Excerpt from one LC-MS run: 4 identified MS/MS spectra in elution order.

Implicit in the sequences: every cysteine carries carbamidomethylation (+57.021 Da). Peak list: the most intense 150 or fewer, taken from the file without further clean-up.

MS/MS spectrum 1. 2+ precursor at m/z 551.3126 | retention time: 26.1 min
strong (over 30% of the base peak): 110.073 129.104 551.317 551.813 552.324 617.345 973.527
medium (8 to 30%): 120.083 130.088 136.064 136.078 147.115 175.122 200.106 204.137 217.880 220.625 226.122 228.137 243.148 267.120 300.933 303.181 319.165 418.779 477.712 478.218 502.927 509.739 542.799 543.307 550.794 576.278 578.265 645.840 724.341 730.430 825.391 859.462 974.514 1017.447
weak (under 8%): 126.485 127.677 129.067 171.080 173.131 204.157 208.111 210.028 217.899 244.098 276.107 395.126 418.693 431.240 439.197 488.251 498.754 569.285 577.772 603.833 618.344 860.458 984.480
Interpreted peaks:
175.12	y1+
226.12	b2-NH3+
243.15	b2+
303.18	y3+
431.24	y4+
542.80	p-NH3++
617.35	y6+
618.34	y6+ 13C
730.43	y7+
973.53	y9+
Candidates:
1. KNEISVQGAR (almost certain)
Modifications: none; Protein: UvrABC system protein A (uvrA, A0A2X0SCH9)

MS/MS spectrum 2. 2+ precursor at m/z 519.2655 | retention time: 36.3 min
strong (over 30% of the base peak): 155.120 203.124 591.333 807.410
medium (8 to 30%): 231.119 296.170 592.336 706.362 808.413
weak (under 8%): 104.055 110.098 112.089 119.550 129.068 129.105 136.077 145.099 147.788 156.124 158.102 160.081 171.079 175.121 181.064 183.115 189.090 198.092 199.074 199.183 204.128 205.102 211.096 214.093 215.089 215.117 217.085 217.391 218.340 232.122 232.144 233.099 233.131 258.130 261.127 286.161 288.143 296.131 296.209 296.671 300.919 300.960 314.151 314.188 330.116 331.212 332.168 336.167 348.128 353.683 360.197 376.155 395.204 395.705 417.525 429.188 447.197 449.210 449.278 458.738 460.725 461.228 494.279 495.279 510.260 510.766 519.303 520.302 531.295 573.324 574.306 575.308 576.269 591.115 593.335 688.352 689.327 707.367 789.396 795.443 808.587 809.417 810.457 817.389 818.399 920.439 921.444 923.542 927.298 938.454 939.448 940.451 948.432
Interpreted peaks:
104.06	imm. M
112.09	imm. R-NH3
136.08	imm. Y
175.12	y1+
189.09	internal TD-CO
199.07	internal TD-H2O
203.12	a2+
204.13	a2+ 13C
205.10	internal MT-CO
215.09	internal MT-H2O
215.12	y2-NH3+
217.09	internal TD
231.12	b2+
232.12	b2+ 13C
232.14	y2+
233.10	internal MT
233.13	internal PY-CO
261.13	internal PY
296.17	y5++
296.67	y5++ 13C
314.19	y3-NH3+
330.12	internal MTD-H2O
331.21	y3+
332.17	b3+
348.13	internal MTD
353.68	y6++
360.20	internal PYV
376.16	internal DPY
395.20	y7-H2O++
395.71	y7-H2O++ 13C
429.19	b4-H2O+
447.20	b4+
460.73	y8-H2O++
461.23	y8-H2O++ 13C
494.28	y4+
495.28	y4+ 13C
510.26	p-H2O++
510.77	p-H2O++ 13C
574.31	y5-NH3+
575.31	y5-NH3+ 13C
591.33	y5+
592.34	y5+ 13C
593.34	y5+ 13C2
688.35	y6-H2O+
706.36	y6+
707.37	y6+ 13C
789.40	y7-H2O+
807.41	y7+
808.41	y7+ 13C
809.42	y7+ 13C2
920.44	y8-H2O+
921.44	y8-H2O+ 13C
938.45	y8+
Candidates:
1. VMTDPYVGR (almost certain)
Modifications: none; Protein: Elongation factor G (fusA, A0A1D2JVD7)

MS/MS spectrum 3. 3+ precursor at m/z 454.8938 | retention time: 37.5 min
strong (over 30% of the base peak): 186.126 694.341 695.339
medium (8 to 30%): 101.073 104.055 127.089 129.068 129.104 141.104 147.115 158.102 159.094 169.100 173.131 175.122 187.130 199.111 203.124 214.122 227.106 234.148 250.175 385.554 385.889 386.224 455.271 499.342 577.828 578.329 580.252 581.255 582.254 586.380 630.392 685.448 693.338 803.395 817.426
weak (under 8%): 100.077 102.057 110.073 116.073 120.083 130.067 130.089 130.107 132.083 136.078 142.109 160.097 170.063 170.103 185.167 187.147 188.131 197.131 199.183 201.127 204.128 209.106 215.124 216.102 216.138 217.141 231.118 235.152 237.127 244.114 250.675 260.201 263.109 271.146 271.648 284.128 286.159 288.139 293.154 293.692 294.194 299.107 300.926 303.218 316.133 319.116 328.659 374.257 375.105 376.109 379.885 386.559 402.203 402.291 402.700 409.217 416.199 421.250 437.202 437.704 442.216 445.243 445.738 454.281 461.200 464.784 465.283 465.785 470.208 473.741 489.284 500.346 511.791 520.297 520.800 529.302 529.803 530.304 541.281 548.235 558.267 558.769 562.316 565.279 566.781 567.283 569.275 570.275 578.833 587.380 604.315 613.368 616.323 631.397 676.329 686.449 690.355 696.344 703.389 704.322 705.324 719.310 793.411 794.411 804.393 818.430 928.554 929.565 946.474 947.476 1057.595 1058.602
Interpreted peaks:
102.06	imm. E
104.06	imm. M
159.09	imm. W
160.10	imm. W 13C
175.12	y1+
203.12	a2+
204.13	a2+ 13C
231.12	b2+
374.26	y3+
409.22	y7++
473.74	y8++
489.28	y4+
558.27	y9-NH3++
558.77	y9-NH3++ 13C
566.78	y9++
567.28	y9++ 13C
604.32	y5+
616.32	y10++
703.39	y6+
817.43	y7+
818.43	y7+ 13C
946.47	y8+
947.48	y8+ 13C
Candidates:
1. MVWENVDDKAR (highly likely)
Modifications: none; Protein: Teichoic acid ABC transporter ATP-binding protein (CNY62_01045, A0A1D2LZJ6)

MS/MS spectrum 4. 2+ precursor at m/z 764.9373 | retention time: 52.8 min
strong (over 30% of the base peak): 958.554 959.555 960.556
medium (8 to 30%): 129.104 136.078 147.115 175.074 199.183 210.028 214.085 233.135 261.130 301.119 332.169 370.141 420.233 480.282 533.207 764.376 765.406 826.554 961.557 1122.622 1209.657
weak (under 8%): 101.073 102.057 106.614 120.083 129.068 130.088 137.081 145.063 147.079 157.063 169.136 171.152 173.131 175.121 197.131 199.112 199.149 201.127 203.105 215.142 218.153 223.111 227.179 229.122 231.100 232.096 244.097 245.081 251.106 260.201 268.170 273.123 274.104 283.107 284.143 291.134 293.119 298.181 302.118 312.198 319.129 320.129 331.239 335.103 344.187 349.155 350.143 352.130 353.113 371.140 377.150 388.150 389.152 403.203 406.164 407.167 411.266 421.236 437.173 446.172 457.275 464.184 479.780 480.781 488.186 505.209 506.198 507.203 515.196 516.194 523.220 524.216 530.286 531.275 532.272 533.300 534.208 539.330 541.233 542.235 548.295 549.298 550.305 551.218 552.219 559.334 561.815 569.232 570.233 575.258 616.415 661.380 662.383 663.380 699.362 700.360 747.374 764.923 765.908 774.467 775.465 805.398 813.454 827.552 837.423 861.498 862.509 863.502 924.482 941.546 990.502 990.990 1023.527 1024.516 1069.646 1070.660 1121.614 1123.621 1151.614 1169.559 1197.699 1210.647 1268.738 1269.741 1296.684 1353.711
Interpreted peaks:
101.07	imm. Q
129.10	y1-H2O+
130.09	y1-NH3+
147.12	y1+
197.13	b2-CH4SO+
201.13	y2-NH3+
218.15	y2+
233.14	a2+
261.13	b2+
268.17	b3-CH4SO+
331.24	y3+
332.17	b3+
575.26	b5+
616.42	y6+
826.55	y8+
827.55	y8+ 13C
1069.65	y10+
1197.70	y11+
1268.74	y12+
1269.74	y12+ 13C
Candidates:
1. M(ox)IAQDQPITAILAK (highly likely)
Modifications: oxidation on M1
Likely interfering peptide: SSGSSYPSLLQCLK (2+, m/z 763.89): b2+ 175.07, b3+ 232.10, y2+ 260.20, b4+ 319.13, b5+ 406.16, y3+ 420.23, y4+ 548.30, b6+ 569.23, y5+ 661.38, y6+ 774.47, y7+ 861.50, y8+ 958.55, y9+ 1121.61

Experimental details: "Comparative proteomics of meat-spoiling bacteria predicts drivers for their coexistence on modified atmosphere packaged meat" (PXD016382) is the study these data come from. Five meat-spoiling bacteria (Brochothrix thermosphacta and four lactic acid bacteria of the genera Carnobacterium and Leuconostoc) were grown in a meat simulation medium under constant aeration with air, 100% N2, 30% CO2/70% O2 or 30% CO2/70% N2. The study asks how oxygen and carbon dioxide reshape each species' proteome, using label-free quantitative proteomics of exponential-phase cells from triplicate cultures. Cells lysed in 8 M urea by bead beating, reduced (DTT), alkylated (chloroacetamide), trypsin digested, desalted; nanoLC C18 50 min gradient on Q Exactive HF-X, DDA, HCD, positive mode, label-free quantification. Experimental condition: material: bacterial cells; medium: meat simulation medium; time: exponential growth phase. The protease here was trypsin. Acquisition: HCD on Q Exactive HF-X.